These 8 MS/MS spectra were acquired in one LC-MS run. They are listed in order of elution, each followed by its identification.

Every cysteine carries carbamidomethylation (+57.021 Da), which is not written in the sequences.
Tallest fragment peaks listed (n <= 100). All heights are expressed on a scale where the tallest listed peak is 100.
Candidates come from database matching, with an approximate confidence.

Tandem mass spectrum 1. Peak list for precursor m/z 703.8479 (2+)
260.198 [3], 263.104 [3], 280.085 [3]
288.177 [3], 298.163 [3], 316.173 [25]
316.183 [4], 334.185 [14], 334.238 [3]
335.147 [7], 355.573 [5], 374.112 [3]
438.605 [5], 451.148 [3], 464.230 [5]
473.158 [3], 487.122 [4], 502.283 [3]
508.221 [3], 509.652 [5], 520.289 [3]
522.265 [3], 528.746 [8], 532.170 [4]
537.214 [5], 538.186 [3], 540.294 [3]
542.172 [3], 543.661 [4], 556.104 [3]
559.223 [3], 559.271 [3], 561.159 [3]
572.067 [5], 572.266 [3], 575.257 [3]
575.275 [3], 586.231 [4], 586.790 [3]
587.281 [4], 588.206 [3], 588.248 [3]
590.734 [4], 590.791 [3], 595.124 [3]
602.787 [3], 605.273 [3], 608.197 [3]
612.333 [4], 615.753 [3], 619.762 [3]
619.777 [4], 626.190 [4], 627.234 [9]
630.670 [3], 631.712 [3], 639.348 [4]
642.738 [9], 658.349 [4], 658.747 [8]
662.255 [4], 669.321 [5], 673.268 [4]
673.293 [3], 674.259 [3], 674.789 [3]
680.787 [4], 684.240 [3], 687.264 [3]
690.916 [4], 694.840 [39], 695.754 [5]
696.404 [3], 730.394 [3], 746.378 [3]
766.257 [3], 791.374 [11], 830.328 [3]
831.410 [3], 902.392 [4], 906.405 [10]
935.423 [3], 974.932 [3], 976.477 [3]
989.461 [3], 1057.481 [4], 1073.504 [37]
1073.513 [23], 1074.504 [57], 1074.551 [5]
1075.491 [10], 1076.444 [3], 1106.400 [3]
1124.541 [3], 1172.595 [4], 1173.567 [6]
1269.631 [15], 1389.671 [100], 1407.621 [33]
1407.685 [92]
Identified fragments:
mz,ion
335.15,y2
605.27,y5
791.37,y7
976.48,y9
1073.51,y10
1172.60,y11
586.79,y11^2
1269.63,y12
334.19,b3
502.28,b5
588.25,y5-NH3
528.75,y10-NH3^2
316.17,b3-H2O
464.23,b10-NH3^2
694.84,precursor-H2O^2
Proposed peptide: HPVPANSVAAQCR (confidence 99%)
Error: -5.1 ppm
Cleavages seen: 8 of 12

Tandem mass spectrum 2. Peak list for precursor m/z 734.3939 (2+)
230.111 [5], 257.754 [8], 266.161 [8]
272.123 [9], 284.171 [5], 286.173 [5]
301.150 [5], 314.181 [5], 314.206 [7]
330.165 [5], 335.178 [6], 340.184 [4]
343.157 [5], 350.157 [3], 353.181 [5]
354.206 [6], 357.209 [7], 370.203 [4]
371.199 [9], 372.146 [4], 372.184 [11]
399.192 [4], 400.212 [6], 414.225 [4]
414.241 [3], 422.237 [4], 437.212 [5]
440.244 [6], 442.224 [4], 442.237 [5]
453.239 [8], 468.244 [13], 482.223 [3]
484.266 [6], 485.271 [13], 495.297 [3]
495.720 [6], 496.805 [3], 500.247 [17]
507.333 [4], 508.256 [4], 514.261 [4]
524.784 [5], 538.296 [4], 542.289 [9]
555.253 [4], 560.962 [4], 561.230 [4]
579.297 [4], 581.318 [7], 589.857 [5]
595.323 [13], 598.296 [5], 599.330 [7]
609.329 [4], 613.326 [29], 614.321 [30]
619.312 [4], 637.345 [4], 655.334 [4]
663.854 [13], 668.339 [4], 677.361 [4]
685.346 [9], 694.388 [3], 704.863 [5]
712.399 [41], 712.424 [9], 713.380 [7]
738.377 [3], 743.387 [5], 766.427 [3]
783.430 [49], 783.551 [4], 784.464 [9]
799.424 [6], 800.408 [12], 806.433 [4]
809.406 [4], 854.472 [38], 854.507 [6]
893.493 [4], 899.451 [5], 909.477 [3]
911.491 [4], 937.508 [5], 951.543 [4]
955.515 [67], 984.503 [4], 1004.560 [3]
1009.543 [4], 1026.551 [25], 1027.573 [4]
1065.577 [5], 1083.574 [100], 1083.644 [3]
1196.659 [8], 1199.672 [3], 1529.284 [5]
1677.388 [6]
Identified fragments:
mz,ion
284.17,y2
371.20,y3
500.25,y4
613.33,y5
712.40,y6
783.43,y7
854.47,y8
955.52,y9
1026.55,y10
1083.57,y11
542.29,y11^2
1196.66,y12
272.12,b3
442.22,b5
685.35,b8
266.16,y2-H2O
595.32,y5-H2O
694.39,y6-H2O
937.51,y9-H2O
1065.58,y11-H2O
738.38,b9-H2O
230.11,internal GAT
301.15,internal GATA
330.17,internal IES
Proposed peptide: AAELGATAAVIESHK (confidence 99%)
Error: +0.2 ppm
Cleavages seen: 11 of 14

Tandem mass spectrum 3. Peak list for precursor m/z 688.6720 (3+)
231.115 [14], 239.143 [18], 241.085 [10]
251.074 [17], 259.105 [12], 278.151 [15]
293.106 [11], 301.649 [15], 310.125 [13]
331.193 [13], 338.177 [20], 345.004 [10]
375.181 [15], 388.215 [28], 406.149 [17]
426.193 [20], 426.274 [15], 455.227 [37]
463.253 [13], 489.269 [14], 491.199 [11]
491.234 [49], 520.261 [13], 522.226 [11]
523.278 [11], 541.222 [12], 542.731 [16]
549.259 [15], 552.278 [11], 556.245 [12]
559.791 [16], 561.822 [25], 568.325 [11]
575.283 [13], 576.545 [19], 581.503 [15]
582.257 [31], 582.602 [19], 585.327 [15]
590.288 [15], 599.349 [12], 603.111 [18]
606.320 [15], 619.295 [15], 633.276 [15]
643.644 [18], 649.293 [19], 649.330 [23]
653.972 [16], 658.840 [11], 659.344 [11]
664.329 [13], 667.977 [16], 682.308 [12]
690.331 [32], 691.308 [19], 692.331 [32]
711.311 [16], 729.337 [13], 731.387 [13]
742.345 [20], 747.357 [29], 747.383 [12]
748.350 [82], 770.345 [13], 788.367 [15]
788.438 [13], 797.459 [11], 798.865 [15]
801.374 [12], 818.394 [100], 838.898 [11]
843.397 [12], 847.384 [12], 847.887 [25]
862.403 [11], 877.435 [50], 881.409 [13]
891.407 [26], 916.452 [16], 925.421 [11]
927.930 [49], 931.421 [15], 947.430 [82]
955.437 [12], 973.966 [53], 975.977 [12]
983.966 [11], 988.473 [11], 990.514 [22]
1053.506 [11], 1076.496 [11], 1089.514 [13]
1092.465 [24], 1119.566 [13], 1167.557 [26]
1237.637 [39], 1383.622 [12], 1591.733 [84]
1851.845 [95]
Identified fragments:
mz,ion
331.19,y3
388.22,y4
489.27,y5
649.29,y6
1167.56,y10
691.31,y12^2
748.35,y13^2
847.38,y15^2
1851.85,y17
788.37,b14^2
838.90,b15^2
575.28,y10-H2O^2
633.28,y11-NH3^2
682.31,y12-H2O^2
973.97,y18-H2O^2
Proposed peptide: VLASTPNVDDKQFCTGPSK (confidence 90%)
Error: -2.5 ppm
Cleavages seen: 9 of 18
Probable second peptide in the scan: KTQNIYELQEAGAQGVCR [z=3] - y4 491.23, y5 619.30, y6 690.33, y7 747.36, y8 818.39, b7 877.44, y9 947.43, b8 990.51

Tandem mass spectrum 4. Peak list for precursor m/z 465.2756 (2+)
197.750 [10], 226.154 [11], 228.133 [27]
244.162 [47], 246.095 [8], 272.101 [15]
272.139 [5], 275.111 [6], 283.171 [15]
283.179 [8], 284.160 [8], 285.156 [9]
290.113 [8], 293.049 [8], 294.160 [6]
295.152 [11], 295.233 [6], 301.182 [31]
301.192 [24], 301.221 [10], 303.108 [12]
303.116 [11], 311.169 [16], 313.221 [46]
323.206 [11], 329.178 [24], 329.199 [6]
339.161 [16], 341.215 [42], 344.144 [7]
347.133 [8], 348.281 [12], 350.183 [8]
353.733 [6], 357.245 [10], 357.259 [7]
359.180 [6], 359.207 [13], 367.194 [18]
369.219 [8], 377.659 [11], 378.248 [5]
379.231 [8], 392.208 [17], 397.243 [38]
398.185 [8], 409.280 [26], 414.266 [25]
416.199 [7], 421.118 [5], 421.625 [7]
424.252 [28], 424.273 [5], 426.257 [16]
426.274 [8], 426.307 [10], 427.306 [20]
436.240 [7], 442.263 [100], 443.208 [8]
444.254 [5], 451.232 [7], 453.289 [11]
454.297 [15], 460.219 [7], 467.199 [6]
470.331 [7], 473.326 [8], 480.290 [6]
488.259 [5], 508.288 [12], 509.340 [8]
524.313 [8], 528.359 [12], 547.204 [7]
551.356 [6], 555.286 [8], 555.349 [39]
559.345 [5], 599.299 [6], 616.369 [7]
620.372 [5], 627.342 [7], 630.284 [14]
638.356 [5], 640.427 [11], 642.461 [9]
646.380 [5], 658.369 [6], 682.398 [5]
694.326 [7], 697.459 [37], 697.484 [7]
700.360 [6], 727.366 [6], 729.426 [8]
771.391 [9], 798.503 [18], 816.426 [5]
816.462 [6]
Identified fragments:
mz,ion
244.16,y2
357.25,y3
470.33,y4
640.43,y6
697.46,y7
798.50,y8
290.11,b3
347.13,b4
460.22,b5
226.15,y2-H2O
272.10,b3-H2O
555.29,b6-H2O
Proposed peptide: MTGGILIPK (confidence 90%)
Error: -5.3 ppm
Cleavages seen: 7 of 8

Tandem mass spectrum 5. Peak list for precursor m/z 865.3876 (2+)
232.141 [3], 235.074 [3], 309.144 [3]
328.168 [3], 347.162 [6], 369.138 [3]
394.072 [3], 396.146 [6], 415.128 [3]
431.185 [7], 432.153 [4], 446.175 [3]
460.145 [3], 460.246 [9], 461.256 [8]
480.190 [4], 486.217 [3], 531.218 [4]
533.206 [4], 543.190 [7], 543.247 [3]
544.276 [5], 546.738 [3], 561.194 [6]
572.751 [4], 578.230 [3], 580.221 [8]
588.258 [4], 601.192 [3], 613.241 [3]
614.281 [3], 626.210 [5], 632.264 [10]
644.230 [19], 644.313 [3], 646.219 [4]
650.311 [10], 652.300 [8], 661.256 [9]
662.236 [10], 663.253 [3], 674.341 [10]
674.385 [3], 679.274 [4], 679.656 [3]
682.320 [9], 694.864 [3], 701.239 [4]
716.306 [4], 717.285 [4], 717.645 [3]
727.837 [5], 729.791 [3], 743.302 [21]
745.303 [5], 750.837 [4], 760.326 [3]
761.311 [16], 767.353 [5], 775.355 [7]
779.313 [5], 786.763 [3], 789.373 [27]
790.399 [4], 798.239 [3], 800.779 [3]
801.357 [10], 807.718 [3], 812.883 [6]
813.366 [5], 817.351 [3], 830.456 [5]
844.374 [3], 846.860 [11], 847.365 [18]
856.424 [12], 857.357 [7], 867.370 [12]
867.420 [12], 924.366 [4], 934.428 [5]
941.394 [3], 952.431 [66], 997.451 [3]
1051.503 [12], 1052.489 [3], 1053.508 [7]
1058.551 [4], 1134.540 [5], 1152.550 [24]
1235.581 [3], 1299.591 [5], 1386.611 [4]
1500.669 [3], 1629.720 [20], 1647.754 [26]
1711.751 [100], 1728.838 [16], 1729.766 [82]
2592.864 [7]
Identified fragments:
mz,ion
232.14,y2
347.16,y3
460.25,y4
674.34,y6
789.37,y7
952.43,y8
1051.50,y9
1152.55,y10
1299.59,y11
650.31,y11^2
1386.61,y12
1500.67,y13
750.84,y13^2
801.36,y14^2
431.19,b4
578.23,b5
679.27,b6
941.39,b8
934.43,y8-H2O
1134.54,y10-H2O
1235.58,y11-CH4SO
561.19,b5-NH3
661.26,b6-H2O
662.24,b6-NH3
760.33,b7-H2O
761.31,b7-NH3
924.37,b8-NH3
1729.77,precursor
Proposed peptide: QTNSM(+15.99)TVYDDVLDGR (confidence 99%)
Error: -1.1 ppm
Cleavages seen: 12 of 14

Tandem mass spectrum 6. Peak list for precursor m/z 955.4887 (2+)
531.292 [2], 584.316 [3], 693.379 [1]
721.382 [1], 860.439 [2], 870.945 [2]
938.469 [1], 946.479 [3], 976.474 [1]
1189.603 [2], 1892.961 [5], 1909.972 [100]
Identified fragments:
mz,ion
531.29,y4
860.44,y7
1189.60,y10
584.32,b5
721.38,b6
693.38,a6
946.48,precursor-H2O^2
1909.97,precursor
Proposed peptide: GLHYLHTIDLTDNELR (confidence 90%)
Error: -3.4 ppm
Cleavages seen: 4 of 15

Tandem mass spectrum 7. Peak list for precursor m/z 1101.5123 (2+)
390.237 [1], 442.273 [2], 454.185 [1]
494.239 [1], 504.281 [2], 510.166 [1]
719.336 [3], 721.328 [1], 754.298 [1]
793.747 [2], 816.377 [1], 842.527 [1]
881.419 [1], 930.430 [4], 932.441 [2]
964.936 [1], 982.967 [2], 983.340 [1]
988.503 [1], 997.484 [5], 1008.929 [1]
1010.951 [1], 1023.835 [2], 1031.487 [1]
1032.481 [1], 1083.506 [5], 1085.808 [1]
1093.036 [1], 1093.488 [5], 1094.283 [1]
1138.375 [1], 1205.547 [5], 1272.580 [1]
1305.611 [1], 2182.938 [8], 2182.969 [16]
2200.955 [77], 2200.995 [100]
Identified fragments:
mz,ion
719.34,y6
930.43,y8
1031.49,y9
1205.55,y11
390.24,b3
504.28,b4
997.48,b8
1272.58,b11
Proposed peptide: LYLNSCFVSSTPNPQSMEK (confidence 90%)
Error: -1.5 ppm
Cleavages seen: 6 of 18

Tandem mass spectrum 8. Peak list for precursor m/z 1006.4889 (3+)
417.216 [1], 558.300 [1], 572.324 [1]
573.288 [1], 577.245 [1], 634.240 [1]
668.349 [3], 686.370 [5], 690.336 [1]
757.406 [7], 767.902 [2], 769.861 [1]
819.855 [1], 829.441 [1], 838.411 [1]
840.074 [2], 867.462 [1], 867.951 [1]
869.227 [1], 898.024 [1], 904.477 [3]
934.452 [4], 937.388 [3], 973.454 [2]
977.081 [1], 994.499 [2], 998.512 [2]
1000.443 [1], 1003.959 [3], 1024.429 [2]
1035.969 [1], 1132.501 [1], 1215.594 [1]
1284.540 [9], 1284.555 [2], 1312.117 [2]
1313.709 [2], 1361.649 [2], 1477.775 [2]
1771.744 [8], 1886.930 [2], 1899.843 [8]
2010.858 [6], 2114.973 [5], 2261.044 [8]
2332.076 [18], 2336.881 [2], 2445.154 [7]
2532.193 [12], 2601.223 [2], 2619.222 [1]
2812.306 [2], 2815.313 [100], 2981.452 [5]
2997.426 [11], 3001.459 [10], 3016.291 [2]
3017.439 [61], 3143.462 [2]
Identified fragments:
mz,ion
417.22,y4
577.25,y5
690.34,y6
937.39,y8
1024.43,y9
1284.54,y11
1771.74,y15
1899.84,y16
2261.04,y19
2332.08,y20
2445.15,y21
2532.19,y22
2619.22,y23
573.29,b6
686.37,b7
757.41,b8
904.48,b9
867.46,b16^2
2601.22,b23
668.35,b7-H2O
3017.44,precursor
Proposed peptide: VTPTSSLAFTLKPFNEPYSSCLCANGR (confidence 99%)
Error: +0.9 ppm
Cleavages seen: 14 of 26

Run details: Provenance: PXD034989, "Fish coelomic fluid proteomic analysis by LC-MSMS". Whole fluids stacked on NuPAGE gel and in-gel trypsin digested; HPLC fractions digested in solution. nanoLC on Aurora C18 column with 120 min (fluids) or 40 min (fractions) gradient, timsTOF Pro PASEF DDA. The protease here was trypsin. Mass spectrometer used: timsTOF Pro.